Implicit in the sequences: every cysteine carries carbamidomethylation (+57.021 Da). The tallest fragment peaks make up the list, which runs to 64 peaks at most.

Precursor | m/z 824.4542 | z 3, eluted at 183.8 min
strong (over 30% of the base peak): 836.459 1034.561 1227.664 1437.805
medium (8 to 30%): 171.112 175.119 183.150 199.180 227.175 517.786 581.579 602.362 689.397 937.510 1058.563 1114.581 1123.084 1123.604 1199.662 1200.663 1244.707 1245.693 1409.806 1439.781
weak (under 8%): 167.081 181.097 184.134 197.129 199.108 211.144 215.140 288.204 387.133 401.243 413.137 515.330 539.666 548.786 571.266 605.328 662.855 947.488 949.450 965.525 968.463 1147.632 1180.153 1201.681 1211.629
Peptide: LLEGEESRISLPLPTFSSLNLR, near certain, 99%
Modifications: none
Monoisotopic mass: 2470.3431 Da
Precursor mass error: -1.0 ppm
Backbone bonds with an ion: 14 of 21
Protein match: Vimentin (Vim, P20152)
Residues: 403-424
Species: Mus musculus
Measured neutral mass: 2470.341 Da
Residues whose order the peaks leave open: G4-E5, E6-S10, L19-N20
Marked peaks: 175.119 is y1; 288.204 is y2; 515.330 is y4; 602.362 is y5; 689.397 is y6; 836.459 is y7; 937.510 is y8; 1034.561 is y9; 517.786 is y9(2+); 1147.632 is y10; 1244.707 is y11; 965.525 is y17(2+); 1058.563 is y19(2+); 1123.084 is y20(2+); 227.175 is b2; 1114.581 is b10; 1227.664 is b11; 662.855 is b12(2+); 1437.805 is b13; 548.786 is b10-H2O(2+); 605.328 is b11-H2O(2+); 199.180 is a2; 1199.662 is a11; 1409.806 is a13; 171.112 is internal-PT-CO; 181.097 is internal-PT-H2O; 183.150 is internal-LP-CO; 199.108 is internal-PT; 211.144 is internal-LP; 1200.663 is a11 M+1

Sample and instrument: The specimen is from Mus musculus. Conditions of this sample: strain: conditionally immortalized mouse podocyte line; material: differentiated podocytes (cultured cells); treatment: dasatinib; dose: 2 µM; time: 1 h treatment; extract: phosphotyrosine immunoprecipitation, in-gel trypsin digest. Peptides were produced with trypsin as the protease. Instrument for these spectra: Q Exactive.